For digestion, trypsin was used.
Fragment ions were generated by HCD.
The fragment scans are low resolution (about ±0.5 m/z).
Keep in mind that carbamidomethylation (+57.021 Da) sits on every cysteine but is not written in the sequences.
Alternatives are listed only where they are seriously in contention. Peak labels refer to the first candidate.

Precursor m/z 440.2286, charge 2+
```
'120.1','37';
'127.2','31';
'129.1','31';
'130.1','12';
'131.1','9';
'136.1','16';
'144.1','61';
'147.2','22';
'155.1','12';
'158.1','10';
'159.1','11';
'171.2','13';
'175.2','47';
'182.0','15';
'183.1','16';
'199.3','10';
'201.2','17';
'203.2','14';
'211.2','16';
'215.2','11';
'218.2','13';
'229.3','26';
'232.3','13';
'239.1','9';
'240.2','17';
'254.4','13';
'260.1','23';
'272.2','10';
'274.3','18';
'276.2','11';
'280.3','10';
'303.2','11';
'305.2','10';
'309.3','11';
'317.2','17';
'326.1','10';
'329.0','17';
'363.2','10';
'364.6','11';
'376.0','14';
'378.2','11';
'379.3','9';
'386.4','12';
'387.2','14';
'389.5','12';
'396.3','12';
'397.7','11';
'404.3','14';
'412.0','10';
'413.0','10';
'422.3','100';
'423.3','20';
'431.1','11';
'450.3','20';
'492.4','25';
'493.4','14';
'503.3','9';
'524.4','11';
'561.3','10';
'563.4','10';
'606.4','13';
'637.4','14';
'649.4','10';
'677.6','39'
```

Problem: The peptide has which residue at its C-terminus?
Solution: Arginine (R).

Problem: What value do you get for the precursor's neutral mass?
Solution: It comes to 878.443 Da, via (m/z − 1.00728) × 2.

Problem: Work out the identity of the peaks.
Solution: 303.2 y(3) | 450.3 y(4) | 563.4 y(5) | 677.6 y(6) | 203.2 b(2) | 317.2 b(3) | 175.2 y(1) or a(2) | 120.1 immonium F

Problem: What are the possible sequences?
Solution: AMNLFGAR (highly likely) / MAANAFVR (less likely)
More than one peptide fits the precursor and some of the fragments.

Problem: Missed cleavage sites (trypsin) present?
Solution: Missed cleavages: none.

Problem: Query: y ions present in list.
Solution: y3, y4, y5 and y6.

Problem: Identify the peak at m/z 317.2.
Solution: The ion at m/z 317.2 is b(3), corresponding to the first 3 residues (AMN), charge 1+.